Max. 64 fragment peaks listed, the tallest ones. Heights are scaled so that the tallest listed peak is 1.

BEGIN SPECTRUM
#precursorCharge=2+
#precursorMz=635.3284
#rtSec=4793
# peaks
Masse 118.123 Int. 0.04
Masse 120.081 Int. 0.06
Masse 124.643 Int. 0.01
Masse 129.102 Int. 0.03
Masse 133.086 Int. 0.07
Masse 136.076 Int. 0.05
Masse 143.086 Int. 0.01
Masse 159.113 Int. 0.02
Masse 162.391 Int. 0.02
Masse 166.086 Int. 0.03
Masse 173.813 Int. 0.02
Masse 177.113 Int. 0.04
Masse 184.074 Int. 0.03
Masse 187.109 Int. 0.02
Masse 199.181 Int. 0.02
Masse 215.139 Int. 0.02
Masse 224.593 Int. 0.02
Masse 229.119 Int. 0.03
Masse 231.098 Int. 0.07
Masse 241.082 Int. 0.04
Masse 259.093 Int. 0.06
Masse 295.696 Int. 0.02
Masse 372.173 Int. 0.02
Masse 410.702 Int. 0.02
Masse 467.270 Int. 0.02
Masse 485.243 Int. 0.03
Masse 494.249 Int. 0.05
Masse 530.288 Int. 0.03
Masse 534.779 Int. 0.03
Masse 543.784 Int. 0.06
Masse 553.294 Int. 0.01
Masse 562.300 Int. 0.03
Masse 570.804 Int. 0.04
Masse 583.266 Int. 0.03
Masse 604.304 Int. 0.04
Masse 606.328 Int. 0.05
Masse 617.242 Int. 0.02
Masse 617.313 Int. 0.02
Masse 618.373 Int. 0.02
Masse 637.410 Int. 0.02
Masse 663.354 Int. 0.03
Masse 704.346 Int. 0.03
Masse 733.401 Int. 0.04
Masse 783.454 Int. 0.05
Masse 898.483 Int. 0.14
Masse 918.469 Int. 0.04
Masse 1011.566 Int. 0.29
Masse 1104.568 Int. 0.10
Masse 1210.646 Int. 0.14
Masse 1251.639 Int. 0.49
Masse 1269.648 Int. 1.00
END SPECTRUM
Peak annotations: 166.086 y1 +F, 783.454 y6, 898.483 y7 +D, 1011.566 y8 +L, 570.804 y9++ +E, 259.093 b2 +EE, 372.173 b3 +L, 918.469 b7, 1104.568 b9 +SV, 618.373 y5-H2O, 562.300 y9-NH3++, 241.082 b2-H2O, 494.249 b8-H2O++, 543.784 b9-H2O++, 231.098 a2, 1269.648 p, 120.081 imm(F)
Match: EELDFRKSVF
Assignment confidence: 99%
PTMs: none
Molecular formula: C58H88N14O18
Matched intensity: 58%
Bond coverage: 6 of 9
Source protein: Lamin-B2 (LMNB2, Q03252)
Residues the ladder does not order: F5-K7, S8-V9

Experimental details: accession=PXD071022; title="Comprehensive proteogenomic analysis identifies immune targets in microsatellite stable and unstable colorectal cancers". Source species: Homo sapiens. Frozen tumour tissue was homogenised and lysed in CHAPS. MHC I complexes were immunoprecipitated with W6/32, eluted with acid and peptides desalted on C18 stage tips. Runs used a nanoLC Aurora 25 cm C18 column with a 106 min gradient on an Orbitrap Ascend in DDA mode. Sample conditions: material: primary tumor tissue (rectum); clinical group: rectum adenocarcinoma; extract: HLA class I peptides (W6/32 immunoprecipitation). The peptides were measured without protease digestion. Measured on Orbitrap Ascend.